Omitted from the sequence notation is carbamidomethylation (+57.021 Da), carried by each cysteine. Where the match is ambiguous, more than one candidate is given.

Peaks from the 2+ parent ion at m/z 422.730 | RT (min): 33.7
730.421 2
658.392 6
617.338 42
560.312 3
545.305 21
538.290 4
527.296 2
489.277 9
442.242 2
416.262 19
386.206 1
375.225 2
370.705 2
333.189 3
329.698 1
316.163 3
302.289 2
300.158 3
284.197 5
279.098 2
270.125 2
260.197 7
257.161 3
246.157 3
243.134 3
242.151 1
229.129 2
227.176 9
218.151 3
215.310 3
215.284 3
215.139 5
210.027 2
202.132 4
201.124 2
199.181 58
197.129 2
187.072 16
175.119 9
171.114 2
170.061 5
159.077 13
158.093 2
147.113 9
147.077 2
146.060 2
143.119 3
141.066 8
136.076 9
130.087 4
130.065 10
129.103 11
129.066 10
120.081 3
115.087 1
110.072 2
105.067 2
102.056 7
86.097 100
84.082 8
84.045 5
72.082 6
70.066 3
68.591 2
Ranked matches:
- GEIEGLAR (confidence 0.98)
PTMs: none
Chemical formula: C35H61N11O13
Theoretical neutral mass: 843.4450 Da
Explained intensity: 42%
Bonds covered: 5 of 7
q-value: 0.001
From protein: ATP synthase subunit delta, chloroplastic (atpD, D1J796)
Location: 190-197
Precursor neutral mass: 843.445 Da
Residues the ladder does not order: G1-E2, G5-L6
Labelled peaks:
175.119: y1+
246.157: y2+
416.262: y4+
545.305: y5+
658.392: y6+
329.698: y6++
187.072: b2+
300.158: b3+
158.093: y1-NH3+
229.129: y2-NH3+
527.296: y5-H2O+
159.077: a2+
242.151: internal GLA
84.045: imm. E-H2O
86.097: imm. L/I
102.056: imm. E
Further peaks fit a co-eluting peptide: LIGAGVTGR/2 at m/z 422.26, with b2+ 227.176, b3+ 284.197, y3+ 333.189, y5+ 489.277, y7+ 617.338, y8+ 730.421

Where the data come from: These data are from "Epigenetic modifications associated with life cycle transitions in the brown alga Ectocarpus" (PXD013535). Organism of origin: Ectocarpus siliculosus. Experimental condition: strain: Ec32; material: histones from isolated nuclei; extract: acid-extracted histones, SDS-PAGE gel band, protease digest. Digestion of the proteins employed trypsin. Precursors were fragmented using HCD; instrument: Q Exactive HF-X.